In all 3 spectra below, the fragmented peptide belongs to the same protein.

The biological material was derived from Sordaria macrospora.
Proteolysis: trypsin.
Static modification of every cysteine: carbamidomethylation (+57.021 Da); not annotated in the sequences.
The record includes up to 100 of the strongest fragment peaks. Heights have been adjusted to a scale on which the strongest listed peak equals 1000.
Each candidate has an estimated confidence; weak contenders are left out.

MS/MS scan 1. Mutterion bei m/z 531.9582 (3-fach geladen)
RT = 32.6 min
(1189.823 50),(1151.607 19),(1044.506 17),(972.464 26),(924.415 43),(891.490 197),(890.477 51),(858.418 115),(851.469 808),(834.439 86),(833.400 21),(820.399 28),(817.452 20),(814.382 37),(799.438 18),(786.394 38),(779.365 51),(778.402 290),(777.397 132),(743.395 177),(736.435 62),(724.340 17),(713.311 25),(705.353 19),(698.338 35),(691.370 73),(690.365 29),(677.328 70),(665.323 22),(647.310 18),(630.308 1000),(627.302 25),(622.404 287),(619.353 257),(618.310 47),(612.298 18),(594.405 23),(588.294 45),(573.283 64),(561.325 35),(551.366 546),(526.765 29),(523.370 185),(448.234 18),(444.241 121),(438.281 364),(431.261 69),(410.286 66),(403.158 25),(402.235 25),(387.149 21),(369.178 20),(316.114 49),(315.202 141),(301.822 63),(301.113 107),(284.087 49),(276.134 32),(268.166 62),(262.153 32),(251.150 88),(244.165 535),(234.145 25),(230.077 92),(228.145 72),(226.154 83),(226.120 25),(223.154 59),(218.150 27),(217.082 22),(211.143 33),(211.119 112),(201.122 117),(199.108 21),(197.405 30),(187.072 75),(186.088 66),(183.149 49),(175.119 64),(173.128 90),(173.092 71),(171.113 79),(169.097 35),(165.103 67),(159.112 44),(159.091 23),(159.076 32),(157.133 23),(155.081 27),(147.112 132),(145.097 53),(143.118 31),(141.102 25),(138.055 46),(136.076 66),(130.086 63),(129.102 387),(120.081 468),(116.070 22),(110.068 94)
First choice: ARPIIANDLGEEAPK
Confidence: confident, 99%
Alternatives: none
Peak annotations: 147.112 y1, 244.165 y2, 315.202 y3, 444.241 y4, 573.283 y5, 630.308 y6, 743.395 y7, 858.418 y8, 972.464 y9, 228.145 b2, 438.281 b4, 551.366 b5, 622.404 b6, 851.469 b8, 129.102 y1-H2O, 130.086 y1-NH3, 226.154 y2-H2O, 612.298 y6-H2O, 211.119 b2-NH3, 834.439 b8-NH3, 410.286 a4, 523.370 a5, 594.405 a6, 141.102 int(AP-CO), 143.118 int(LG-CO), 159.076 int(GE-CO), 169.097 int(AP), 171.113 int(LG), 183.149 int(PI-CO), 186.088 int(AN), 187.072 int(GE), 211.143 int(PI), 230.077 int(ND), 301.113 int(AND), 316.114 int(GEE), 387.149 int(GEEA)

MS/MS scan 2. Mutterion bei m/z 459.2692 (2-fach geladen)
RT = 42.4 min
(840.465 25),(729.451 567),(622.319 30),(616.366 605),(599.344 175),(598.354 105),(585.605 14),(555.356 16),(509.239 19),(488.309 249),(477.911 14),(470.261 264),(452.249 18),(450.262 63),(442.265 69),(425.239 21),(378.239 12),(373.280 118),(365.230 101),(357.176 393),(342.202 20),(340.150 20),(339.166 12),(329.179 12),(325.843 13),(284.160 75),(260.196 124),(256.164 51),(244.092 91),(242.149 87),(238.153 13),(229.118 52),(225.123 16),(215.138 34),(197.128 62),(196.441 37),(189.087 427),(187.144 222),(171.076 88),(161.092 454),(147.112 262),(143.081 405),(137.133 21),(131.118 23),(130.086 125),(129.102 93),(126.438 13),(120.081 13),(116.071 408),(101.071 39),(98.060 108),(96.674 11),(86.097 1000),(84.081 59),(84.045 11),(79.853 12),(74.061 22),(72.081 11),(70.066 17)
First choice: STIQDLIK
Confidence: confident, 99%
Alternatives: none
Peak annotations: 147.112 y1, 260.196 y2, 373.280 y3, 488.309 y4, 616.366 y5, 729.451 y6, 365.230 y6²⁺, 189.087 b2, 129.102 y1-H2O, 130.086 y1-NH3, 598.354 y5-H2O, 599.344 y5-NH3, 171.076 b2-H2O, 284.160 b3-H2O, 161.092 a2, 450.262 precursor-H2O²⁺, 187.144 int(TI-CO), 197.128 int(TI-H2O), 215.138 int(TI), 229.118 int(DL), 242.149 int(IQ), 244.092 int(QD), 342.202 int(DLI), 357.176 int(IQD), 470.261 int(IQDL), 74.061 T immonium, 84.045 Q-NH3 immonium, 84.081 K-NH3 immonium, 86.097 L/I immonium, 101.071 Q immonium

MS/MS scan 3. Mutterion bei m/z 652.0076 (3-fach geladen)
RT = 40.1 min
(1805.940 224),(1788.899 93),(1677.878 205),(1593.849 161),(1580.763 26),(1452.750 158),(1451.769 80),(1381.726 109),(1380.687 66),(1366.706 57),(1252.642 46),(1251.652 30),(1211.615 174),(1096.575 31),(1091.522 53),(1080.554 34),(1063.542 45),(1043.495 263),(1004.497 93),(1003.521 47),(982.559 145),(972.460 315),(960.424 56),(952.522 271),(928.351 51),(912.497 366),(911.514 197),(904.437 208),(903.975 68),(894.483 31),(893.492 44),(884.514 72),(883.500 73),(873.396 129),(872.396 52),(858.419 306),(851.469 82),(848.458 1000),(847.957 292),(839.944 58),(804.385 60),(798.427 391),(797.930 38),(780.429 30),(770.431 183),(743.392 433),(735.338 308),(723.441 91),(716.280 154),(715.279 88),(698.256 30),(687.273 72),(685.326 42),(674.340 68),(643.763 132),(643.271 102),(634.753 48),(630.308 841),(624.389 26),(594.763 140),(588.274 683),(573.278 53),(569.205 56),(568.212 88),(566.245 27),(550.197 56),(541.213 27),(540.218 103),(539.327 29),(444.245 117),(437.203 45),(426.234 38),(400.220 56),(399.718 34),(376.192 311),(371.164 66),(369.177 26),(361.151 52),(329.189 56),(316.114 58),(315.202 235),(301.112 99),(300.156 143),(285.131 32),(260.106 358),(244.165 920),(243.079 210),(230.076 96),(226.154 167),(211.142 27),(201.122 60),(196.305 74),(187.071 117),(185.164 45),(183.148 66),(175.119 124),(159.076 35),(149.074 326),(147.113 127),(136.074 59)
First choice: MQTARPIIANDLGEEAPK
Confidence: confident, 99%
Alternatives: none
Peak annotations: 147.113 y1, 244.165 y2, 315.202 y3, 444.245 y4, 573.278 y5, 630.308 y6, 743.392 y7, 858.419 y8, 972.460 y9, 1043.495 y10, 1366.706 y13, 1593.849 y15, 847.957 y16²⁺, 260.106 b2, 361.151 b3, 798.427 b7, 399.718 b7²⁺, 911.514 b8, 982.559 b9, 1096.575 b10, 1211.615 b11, 1381.726 b13, 226.154 y2-H2O, 426.234 y4-H2O, 1251.652 y12-H2O, 1252.642 y12-NH3, 1677.878 y16-NH3, 1805.940 y17-NH3, 243.079 b2-NH3, 780.429 b7-H2O, 893.492 b8-H2O, 894.483 b8-NH3, 770.431 a7, 159.076 int(GE-CO), 183.148 int(PI-CO), 187.071 int(GE), 211.142 int(PI), 230.076 int(ND), 300.156 int(LGE), 301.112 int(AND), 316.114 int(GEE)

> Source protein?
HMG box domain-containing protein (SMACR_02857, A0A8S8ZTQ2).

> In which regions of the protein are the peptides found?
STIQDLIK (43-50), MQTARPIIANDLGEEAPK (125-142), ARPIIANDLGEEAPK (128-142).

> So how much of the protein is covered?
A total of 26 of 313 residues (8%).